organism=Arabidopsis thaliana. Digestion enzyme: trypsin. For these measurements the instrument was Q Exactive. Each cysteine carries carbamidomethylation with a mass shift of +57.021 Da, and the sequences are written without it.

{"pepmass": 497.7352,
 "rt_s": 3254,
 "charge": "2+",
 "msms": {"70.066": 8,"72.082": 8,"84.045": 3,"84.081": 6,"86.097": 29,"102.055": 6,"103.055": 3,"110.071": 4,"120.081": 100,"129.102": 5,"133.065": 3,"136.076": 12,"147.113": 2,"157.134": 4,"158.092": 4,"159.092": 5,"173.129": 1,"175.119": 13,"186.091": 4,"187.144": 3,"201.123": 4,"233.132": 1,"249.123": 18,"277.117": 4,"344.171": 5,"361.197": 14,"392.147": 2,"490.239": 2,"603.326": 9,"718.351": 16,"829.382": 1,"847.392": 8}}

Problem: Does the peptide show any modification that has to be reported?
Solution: Nope.

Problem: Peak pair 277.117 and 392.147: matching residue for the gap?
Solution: Difference 115.030, in line with aspartate (D) (residue mass 115.027).

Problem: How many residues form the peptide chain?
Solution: The peptide is 7 residues long.

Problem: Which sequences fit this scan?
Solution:
  FEDLEWR (secure)

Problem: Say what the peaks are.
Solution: 84.045 (immonium E-18) | 86.097 (immonium L/I) | 102.055 (immonium E) | 120.081 (immonium F) | 158.092 (y1-17) | 159.092 (immonium W) | 175.119 (y1) | 249.123 (a2) | 277.117 (b2) | 344.171 (y2-17) | 361.197 (y2) | 392.147 (b3) | 490.239 (y3) | 603.326 (y4) | 718.351 (y5) | 829.382 (y6-18) | 847.392 (y6)

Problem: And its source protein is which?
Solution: Sphingosine kinase 2 (SPHK2, F2Y4A3), residues 342 to 348 (not unique: other genes encoding it, 4).

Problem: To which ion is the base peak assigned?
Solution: The ion immonium F gives the peak at m/z 120.081; it corresponds to the immonium ion of phenylalanine.

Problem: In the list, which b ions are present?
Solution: b2 and b3.

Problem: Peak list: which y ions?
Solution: y1, y2, y3, y4, y5 and y6.